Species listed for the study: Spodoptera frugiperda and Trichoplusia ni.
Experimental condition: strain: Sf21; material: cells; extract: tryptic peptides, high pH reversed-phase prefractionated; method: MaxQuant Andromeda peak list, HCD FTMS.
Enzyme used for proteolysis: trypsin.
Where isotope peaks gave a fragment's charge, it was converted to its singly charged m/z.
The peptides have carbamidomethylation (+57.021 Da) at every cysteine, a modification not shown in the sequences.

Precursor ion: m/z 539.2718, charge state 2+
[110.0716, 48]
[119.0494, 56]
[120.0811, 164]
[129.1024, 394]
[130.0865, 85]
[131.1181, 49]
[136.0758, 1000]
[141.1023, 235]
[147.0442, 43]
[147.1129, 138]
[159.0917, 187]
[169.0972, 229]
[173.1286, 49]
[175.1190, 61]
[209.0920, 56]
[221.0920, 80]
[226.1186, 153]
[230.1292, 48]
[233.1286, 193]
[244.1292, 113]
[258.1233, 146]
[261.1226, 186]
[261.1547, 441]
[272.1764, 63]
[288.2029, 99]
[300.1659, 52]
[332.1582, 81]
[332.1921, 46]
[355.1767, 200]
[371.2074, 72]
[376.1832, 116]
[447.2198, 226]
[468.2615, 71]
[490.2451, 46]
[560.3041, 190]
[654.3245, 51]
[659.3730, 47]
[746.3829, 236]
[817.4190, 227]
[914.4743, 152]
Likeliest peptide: YPAWLADNK (0.99)
Modifications: none
Formula: C51H72N12O14
Calculated monoisotopic mass: 1076.5291 Da
Error: -0.0 ppm
Share of listed intensity explained: 82%
Backbone bonds with an ion: 8 of 8
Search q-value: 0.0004
Measured neutral mass: 1076.529 Da
Ion assignments: y1-H2O (129.1024); y1-NH3 (130.0865); imm(Y) (136.0758); int PA-CO (141.1023); y1 (147.1129); imm(W) (159.0917); int PA (169.0972); int AW-CO (230.1292); a2 (233.1286); y2-NH3 (244.1292); int AW (258.1233); b2 (261.1226); y2 (261.1547); b3 (332.1582); int PAW (355.1767); int AWL (371.2074); y3 (376.1832); y4 (447.2198); int PAWL (468.2615); y5 (560.3041); int PAWLAD (654.3245); y6 (746.3829); y7 (817.4190); y8 (914.4743)